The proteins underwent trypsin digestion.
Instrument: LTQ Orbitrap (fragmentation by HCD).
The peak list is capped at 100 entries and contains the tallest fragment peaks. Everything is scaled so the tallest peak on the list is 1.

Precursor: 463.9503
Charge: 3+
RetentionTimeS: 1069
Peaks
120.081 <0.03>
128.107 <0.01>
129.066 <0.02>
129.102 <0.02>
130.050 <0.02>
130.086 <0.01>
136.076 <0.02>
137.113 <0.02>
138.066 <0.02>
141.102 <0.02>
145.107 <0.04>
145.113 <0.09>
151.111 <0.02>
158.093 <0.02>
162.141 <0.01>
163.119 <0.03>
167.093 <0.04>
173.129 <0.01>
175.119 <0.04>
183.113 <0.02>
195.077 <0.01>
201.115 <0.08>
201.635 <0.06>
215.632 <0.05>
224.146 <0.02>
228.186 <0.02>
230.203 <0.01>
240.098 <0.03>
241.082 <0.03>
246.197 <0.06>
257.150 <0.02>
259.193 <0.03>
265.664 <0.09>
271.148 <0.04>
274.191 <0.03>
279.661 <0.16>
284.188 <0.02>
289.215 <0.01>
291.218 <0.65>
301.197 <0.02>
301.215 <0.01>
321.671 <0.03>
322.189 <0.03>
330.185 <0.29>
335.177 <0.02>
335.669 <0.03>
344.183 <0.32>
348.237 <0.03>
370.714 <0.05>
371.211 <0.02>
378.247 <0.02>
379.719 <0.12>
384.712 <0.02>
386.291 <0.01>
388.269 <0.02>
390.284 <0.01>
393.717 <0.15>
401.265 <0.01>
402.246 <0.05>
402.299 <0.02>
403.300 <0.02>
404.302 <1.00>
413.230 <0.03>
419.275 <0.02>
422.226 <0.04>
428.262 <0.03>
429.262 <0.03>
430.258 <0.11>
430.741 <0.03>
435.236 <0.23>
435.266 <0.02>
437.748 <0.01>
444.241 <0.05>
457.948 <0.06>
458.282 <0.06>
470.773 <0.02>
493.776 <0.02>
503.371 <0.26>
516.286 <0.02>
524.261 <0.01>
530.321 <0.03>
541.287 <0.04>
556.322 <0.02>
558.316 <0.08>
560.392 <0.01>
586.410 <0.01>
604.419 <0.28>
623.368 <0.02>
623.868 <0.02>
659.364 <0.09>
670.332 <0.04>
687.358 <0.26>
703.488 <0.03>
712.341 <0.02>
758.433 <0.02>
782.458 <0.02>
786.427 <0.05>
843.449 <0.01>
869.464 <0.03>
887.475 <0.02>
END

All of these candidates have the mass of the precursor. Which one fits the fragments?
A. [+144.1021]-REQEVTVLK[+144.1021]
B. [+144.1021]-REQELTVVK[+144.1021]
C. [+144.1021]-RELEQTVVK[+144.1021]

[+144.1021]-REQEVTVLK[+144.1021], listed as A. Matched b and y ions by option: 18 for A, 11 for B and 6 for C.

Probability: 99%
What each peak is: 151.111 is b1++ | 215.632 is b2++ | 271.148 is b3-NH3++ | 274.191 is y1-NH3 | 279.661 is b3++ | 291.218 is y1 | 301.215 is b1 | 335.177 is b4-H2O++ | 335.669 is b4-NH3++ | 344.183 is b4++ | 384.712 is b5-H2O++ | 386.291 is y2-H2O | 393.717 is b5++ | 404.302 is y2 | 413.230 is b2-NH3 | 430.258 is b2 | 435.236 is b6-H2O++ | 444.241 is b6++ | 457.948 is precursor-H2O+++ | 458.282 is precursor-H2O+++ isotope | 493.776 is b7++ | 503.371 is y3 | 530.321 is a3 | 541.287 is b3-NH3 | 558.316 is b3 | 586.410 is y4-H2O | 604.419 is y4 | 659.364 is a4 | 670.332 is b4-NH3 | 687.358 is b4 | 703.488 is y5 | 758.433 is a5 | 786.427 is b5 | 869.464 is b6-H2O | 887.475 is b6